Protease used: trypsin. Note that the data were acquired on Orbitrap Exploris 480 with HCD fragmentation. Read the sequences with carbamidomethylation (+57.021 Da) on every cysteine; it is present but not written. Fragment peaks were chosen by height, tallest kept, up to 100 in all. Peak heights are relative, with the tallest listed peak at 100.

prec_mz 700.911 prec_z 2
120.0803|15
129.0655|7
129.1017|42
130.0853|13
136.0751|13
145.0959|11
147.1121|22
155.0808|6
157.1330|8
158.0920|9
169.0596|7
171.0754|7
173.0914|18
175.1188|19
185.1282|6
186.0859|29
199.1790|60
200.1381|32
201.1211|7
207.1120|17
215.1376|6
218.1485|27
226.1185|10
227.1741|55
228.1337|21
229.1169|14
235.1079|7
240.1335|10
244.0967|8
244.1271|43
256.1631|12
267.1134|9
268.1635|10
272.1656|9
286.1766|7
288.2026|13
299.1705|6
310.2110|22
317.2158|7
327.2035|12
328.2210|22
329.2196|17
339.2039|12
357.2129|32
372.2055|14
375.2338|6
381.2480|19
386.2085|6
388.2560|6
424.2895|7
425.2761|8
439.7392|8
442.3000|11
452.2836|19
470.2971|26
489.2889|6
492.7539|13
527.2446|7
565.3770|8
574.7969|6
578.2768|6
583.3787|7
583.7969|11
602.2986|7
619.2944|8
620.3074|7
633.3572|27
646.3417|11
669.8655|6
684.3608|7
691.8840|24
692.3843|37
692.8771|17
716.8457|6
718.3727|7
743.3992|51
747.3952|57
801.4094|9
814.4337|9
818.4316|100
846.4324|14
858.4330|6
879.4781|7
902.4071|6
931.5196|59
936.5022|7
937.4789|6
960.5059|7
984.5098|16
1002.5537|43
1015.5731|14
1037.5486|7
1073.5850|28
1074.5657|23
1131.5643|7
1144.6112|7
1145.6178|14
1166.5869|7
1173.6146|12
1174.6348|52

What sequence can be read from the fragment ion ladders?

From precursor m/z 700.911 and charge 2+, the neutral mass comes to 1399.807 Da.

y ladder, read from the C-terminal end, beginning with water plus a proton (19.018):
y1 147.1121: +128.0943 = K
y2 218.1485: +71.0364 = A
y3 317.2158: +99.0673 = V
y4 388.2560: +71.0402 = A
y? 633.3572: +245.1012 = maybe M + N; order not shown
y? 747.3952: +114.0380 = N
y? 818.4316: +71.0364 = A
y? 931.5196: +113.0880 = L/I
y? 1002.5537: +71.0341 = A
y? 1073.5850: +71.0313 = A
y? 1174.6348: +101.0498 = T
Difference between MH+ and the last y ion: 226.18 = tentatively L/I + L/I

Start at 1.007 (a proton) and follow the b series from the N-terminus:
b2 227.1741: +226.1668 = tentatively L/I + L/I
b3 328.2210: +101.0469 = T
b5 470.2971: +142.0761 = tentatively A + A
b6 583.3787: +113.0816 = L/I

These steps get as far as (226.1668 Da)TAALAN(245.1012 Da)AVAK, leaving the gaps open. L = Leu or Ile.

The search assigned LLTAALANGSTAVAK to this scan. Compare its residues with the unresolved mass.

226.1668: LL, 226.168 by calculation
245.1012: GST, 245.101 by calculation
The whole peptide comes to 1399.803 Da, against 1399.807 measured.

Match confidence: almost certain
Explained peaks:
m/z 129.1017: y1-H2O
m/z 130.0853: y1-NH3
m/z 145.0959: internal TA-CO
m/z 147.1121: y1
m/z 155.0808: internal TA-H2O
m/z 157.1330: internal AL-CO
m/z 158.0920: internal AN-CO
m/z 173.0914: internal TA
m/z 185.1282: internal AL
m/z 186.0859: internal AN
m/z 199.1790: a2
m/z 200.1381: y2-H2O
m/z 201.1211: y2-NH3
m/z 215.1376: internal LT
m/z 218.1485: y2
m/z 226.1185: internal TAA-H2O
m/z 227.1741: b2
m/z 244.1271: internal TAA
m/z 256.1631: internal AAL
m/z 268.1635: internal LTA-H2O
m/z 286.1766: internal LTA
m/z 299.1705: internal LAN
m/z 310.2110: b3-H2O
m/z 317.2158: y3
m/z 327.2035: internal AALA
m/z 328.2210: b3
m/z 357.2129: internal LTAA
m/z 381.2480: b4-H2O
m/z 388.2560: y4
m/z 442.3000: a5
m/z 452.2836: b5-H2O
m/z 470.2971: b5
m/z 583.3787: b6
m/z 633.3572: y7
m/z 747.3952: y8
m/z 801.4094: y9-NH3
m/z 818.4316: y9
m/z 931.5196: y10
m/z 1002.5537: y11
m/z 1073.5850: y12
m/z 1174.6348: y13